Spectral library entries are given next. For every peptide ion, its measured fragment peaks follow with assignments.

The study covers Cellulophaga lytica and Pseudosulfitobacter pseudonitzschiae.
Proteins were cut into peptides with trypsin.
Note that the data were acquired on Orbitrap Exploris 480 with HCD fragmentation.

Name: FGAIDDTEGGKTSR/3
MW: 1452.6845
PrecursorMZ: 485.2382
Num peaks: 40
110.071 14
120.081 100 imm. F
129.102 35
130.087 7
136.076 31
143.118 9
147.113 10
157.134 13
175.119 13 y1
177.103 11 a2
205.097 33 b2
218.150 7
235.144 32
244.166 24
263.139 13
276.134 14 b3
339.203 8
372.224 10
418.217 11 y8(2+)
467.300 15
473.245 17
475.732 13 y9(2+)
476.240 14
510.190 7
533.244 49 y10(2+)
574.294 8
575.296 8
589.787 27 y11(2+)
605.337 32 y6
613.369 11
625.307 14 y12(2+)
653.816 28 y13(2+)
706.340 19
707.339 48
734.380 19 y7
742.409 23
759.400 12
835.430 14 y8
950.453 12 y9
1065.484 29 y10
Confidence: 99%